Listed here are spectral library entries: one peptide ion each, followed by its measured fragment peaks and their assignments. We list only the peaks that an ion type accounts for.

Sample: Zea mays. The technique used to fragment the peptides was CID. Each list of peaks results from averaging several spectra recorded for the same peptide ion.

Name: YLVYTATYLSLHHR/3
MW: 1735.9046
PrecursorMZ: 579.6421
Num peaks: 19
249.153 66 a2
277.150 75 b2
312.176 18 y2
376.213 11 b3
513.772 27 y8 2+
549.286 44 y9 2+
562.313 14 y4
599.813 53 y10 2+
600.311 55 y10 2+ iso1
681.338 77 y11 2+
721.876 21 y12-H2O 2+
722.369 21 y12-NH3 2+
730.873 90 y12 2+
731.380 100 y12 2+ iso1
762.425 86 y6
787.407 31 y13 2+
925.488 54 y7
1026.538 32 y8
1097.570 47 y9
ID confidence: 0.99

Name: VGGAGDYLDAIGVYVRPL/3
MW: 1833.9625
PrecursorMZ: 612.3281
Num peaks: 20
385.250 6 y3
439.186 6 b6-H2O
457.197 6 b6
484.316 21 y4
592.264 7 a7
620.257 13 b7
647.378 68 y5
705.347 5 a8
733.340 8 b8
746.445 21 y6
803.465 100 y7
830.358 5 b9-H2O
848.366 28 b9
891.407 6 a10
901.394 7 b10-H2O
916.549 10 y8
919.403 21 b10
987.582 6 y9
1089.508 6 b12
1102.609 7 y10
ID confidence: 0.99

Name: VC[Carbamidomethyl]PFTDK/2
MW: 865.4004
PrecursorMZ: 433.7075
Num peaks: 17
245.124 6 int PF
260.100 5 b2
262.134 3 y2
304.150 3 y5 2+
345.168 2 y3-H2O
346.167 7 int PFT
363.181 26 y3
405.148 3 int C[Carbamidomethyl]PF
461.192 12 int PFTD
492.240 2 y4-H2O
506.196 3 int C[Carbamidomethyl]PFT
510.246 29 y4
589.288 14 y5-H2O
607.299 100 y5
749.323 2 y6-H2O
750.297 6 y6-NH3
767.326 28 y6
ID confidence: 0.99

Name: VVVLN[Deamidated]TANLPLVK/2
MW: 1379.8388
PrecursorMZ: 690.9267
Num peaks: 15
199.142 8 b2
298.209 24 b3
456.312 24 y4
542.318 15 y10 2+
569.393 6 y5
591.852 9 y11 2+
627.365 4 b6
683.441 10 y6
754.470 24 y7
812.443 4 b8
855.520 18 y8
953.517 4 y9-NH3
970.544 100 y9
1083.627 43 y10
1182.698 16 y11
ID confidence: 0.99